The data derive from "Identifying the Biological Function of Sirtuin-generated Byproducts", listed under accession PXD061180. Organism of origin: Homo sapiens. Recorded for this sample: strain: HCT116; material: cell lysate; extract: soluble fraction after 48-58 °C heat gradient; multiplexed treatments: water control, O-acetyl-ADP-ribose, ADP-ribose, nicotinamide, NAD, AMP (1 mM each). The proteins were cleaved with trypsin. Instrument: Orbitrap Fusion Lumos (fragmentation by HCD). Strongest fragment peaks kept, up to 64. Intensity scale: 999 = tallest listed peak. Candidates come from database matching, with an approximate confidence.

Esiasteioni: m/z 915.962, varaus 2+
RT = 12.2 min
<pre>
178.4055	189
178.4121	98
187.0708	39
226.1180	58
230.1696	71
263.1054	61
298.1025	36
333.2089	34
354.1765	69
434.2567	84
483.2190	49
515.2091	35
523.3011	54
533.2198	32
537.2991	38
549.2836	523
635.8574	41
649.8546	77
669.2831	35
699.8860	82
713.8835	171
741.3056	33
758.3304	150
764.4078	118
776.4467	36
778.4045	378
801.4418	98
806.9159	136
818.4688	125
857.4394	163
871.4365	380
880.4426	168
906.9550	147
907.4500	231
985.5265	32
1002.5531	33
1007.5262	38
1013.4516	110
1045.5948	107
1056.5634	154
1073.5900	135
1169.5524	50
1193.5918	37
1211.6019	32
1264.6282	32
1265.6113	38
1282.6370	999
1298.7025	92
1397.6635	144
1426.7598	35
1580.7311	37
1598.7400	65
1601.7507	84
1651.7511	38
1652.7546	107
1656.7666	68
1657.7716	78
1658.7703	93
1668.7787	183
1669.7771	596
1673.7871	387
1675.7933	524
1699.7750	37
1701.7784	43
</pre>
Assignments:
533.2198,y5
758.3304,y7 +PQ
1013.4516,y10 +PSA
1169.5524,y11 +R
1282.6370,y12 +L
1397.6635,y13 +D
434.2567,b1 +[TMTpro]-E
549.2836,b2 +D
818.4688,b4 +LR
1002.5531,b6 +PS
1073.5900,b7 +A
537.2991,b7++
1298.7025,b9 +PQ
649.8546,b9++
1426.7598,b10 +Q
713.8835,b10++
778.4045,b11++ +E
806.9159,b12++ +G
871.4365,b13++ +E
515.2091,y5-H2O
741.3056,y7-NH3
1264.6282,y12-H2O
1265.6113,y12-NH3
801.4418,b4-NH3
985.5265,b6-NH3
1056.5634,b7-NH3
1045.5948,a7
906.9550,prec-H2O++
907.4500,prec-NH3++
187.0708,internal EG
226.1180,internal PQ
354.1765,internal PQQ
483.2190,internal PQQE
669.2831,internal PQQEGE
Candidates, best first:
1) [TMTpro]-EDLRPSAPQQEGEA, 0.99
Elemental formula: C70[13C]7H124N20[15N]2O29
Calculated mass: 1829.9080 Da
Explained intensity: 57%
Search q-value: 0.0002
From protein: Gamma-synuclein (SNCG, O76070)
Location: 98-111